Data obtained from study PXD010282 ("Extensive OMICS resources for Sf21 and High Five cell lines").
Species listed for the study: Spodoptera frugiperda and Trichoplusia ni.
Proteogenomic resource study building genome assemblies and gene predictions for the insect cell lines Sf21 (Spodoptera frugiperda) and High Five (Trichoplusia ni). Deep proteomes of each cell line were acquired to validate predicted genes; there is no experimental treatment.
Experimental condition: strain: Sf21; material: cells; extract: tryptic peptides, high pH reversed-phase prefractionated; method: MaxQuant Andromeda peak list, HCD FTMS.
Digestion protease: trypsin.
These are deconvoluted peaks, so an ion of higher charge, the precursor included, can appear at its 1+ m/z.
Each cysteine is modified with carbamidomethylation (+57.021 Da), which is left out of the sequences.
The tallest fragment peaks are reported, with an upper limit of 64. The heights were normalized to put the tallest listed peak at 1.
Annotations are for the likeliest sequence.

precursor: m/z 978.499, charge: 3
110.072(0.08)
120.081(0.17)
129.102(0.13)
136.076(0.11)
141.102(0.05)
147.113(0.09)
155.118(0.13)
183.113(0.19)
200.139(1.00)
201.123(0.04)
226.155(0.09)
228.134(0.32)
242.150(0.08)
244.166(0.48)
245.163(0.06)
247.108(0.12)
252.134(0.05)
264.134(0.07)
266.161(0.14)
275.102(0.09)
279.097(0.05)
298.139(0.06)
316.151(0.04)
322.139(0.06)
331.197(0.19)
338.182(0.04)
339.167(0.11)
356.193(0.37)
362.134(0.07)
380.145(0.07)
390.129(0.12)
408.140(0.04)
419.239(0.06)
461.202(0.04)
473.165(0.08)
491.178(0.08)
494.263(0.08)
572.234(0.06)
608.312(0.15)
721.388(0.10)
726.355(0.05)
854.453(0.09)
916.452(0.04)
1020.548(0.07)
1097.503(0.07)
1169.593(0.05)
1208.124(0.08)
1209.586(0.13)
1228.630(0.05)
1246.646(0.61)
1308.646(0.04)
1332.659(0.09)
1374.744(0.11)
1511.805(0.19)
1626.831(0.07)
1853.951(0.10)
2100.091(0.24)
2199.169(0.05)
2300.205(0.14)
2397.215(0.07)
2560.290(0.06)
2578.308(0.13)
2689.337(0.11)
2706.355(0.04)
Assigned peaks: {"110.072": "immonium H", "120.081": "immonium F", "129.102": "y1-H2O+", "136.076": "immonium Y", "147.113": "y1+", "183.113": "int(TV-H2O)", "200.139": "a2+", "201.123": "int(TV)", "226.155": "y2-H2O+", "228.134": "b2+", "242.150": "int(LQ)", "244.166": "y2+", "266.161": "int(HK)", "279.097": "int(YD)", "298.139": "int(DTV-H2O)", "316.151": "int(DTV)", "331.197": "y3+", "338.182": "b3-H2O+", "339.167": "b3-NH3+", "356.193": "b3+", "362.134": "int(YDT-H2O)", "380.145": "int(YDT)", "494.263": "y4+", "721.388": "y6+", "1020.548": "y8+", "1208.124": "y20++", "1228.630": "y10-H2O+", "1246.646": "y10+", "1374.744": "y11+", "1511.805": "y12+", "1626.831": "y13+", "1853.951": "y15+", "2100.091": "y17+", "2199.169": "y18+", "2300.205": "y19+", "2397.215": "y20-H2O+", "2560.290": "y21-H2O+", "2578.308": "y21+", "2689.337": "y22-NH3+", "2706.355": "y22+"}
Leading candidate: NLQYDTVFVNLDHKPEWLLNYSPK
Reliability: very strong, 99%
Modified residues: none
Chemical formula: C137H201N33O39
Matched intensity: 77%
Bond coverage: 17 of 23
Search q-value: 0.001
Protein match: Glutathione S-transferase GST omega1 (SFRICE010915.2, A0A2H1WH63)
Neutral mass: 2932.475 Da